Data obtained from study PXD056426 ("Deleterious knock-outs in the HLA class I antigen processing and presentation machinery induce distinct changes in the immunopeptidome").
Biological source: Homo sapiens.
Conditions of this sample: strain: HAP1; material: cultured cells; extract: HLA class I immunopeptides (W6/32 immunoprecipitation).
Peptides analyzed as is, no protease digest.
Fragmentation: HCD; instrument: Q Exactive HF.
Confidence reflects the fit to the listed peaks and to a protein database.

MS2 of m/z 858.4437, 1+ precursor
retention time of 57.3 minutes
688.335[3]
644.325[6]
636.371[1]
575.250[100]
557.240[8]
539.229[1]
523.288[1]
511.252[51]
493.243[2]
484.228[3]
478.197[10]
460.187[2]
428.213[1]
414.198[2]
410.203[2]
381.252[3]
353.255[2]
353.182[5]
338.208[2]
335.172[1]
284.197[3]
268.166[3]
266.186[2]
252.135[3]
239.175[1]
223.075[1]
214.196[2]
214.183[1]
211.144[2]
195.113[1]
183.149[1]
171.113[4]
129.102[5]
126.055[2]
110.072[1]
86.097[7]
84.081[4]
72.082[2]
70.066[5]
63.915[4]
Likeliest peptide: AVIPPGTGM[Oxidation]
Estimated confidence: very likely, 90%
Other possibilities: VALPPSSGM [long shot, 5%]
Another sequence also explains some of the peaks.
Chemical formula: C37H63N9O12S | Theoretical neutral mass: 857.4317 Da | Intensity explained: 83% | Cleavages seen: 4 of 8 | From protein: Iron-responsive element-binding protein 2 (IREB2, P48200) | Order not fixed by the main ion series: A1-V2, P5-T7, G8-M9
What each peak is, taking the likeliest candidate: 70.066 = immonium P | 72.082 = immonium V | 86.097 = immonium L/I | 171.113 = b2 | 183.149 = int IP-CO | 195.113 = int PP | 211.144 = int IP | 223.075 = y2 | 252.135 = int PPG | 284.197 = b3 | 353.182 = int PPGT | 353.255 = a4 | 381.252 = b4 | 410.203 = int PPGTG | 414.198 = y5-CH4SO | 460.187 = y5-H2O | 478.197 = y5 | 511.252 = y6-CH4SO | 557.240 = y6-H2O | 575.250 = y6 | 636.371 = b7 | 688.335 = y7